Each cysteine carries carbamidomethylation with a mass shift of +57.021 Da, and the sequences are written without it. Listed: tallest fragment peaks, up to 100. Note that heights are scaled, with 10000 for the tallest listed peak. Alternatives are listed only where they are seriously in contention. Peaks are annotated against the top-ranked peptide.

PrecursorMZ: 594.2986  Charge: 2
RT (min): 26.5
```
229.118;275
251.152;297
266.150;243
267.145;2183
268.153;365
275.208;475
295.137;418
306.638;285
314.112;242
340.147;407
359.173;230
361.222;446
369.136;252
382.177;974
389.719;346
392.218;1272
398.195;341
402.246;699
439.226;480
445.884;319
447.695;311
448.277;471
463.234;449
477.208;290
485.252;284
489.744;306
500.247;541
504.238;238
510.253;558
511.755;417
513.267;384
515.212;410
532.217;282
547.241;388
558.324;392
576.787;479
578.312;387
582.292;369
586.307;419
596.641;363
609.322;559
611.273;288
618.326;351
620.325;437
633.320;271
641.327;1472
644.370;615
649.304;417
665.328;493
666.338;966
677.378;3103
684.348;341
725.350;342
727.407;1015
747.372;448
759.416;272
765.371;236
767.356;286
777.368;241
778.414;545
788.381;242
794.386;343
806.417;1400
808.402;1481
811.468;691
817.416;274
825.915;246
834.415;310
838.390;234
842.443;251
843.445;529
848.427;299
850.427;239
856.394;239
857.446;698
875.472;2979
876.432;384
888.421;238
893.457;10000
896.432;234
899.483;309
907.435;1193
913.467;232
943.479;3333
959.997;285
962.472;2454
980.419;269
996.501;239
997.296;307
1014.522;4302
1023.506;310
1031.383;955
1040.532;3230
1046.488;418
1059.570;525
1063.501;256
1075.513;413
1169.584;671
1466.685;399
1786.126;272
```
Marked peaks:
mz,ion
448.277,y4
677.378,y6 +TQ
806.417,y7 +E
893.457,y8 +S
1040.532,y9 +F
382.177,b3 +FFS
558.324,y5-H2O
876.432,y8-NH3
1023.506,y9-NH3
511.755,y9-H2O++
267.145,a2
Likeliest peptide: FFSETQSITK [99%]
Modifications: none
Elemental formula: C54H82N12O18
Calculated mass: 1186.5870 Da
Cleavages seen: 5 of 9
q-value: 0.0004
Order not shown by the fragments: T5-Q6, S7-K10

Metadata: In terms of species, the sample is from Flavobacterium johnsoniae. Digestion protease: trypsin. The mass spectrometer used for acquisition was timsTOF Pro.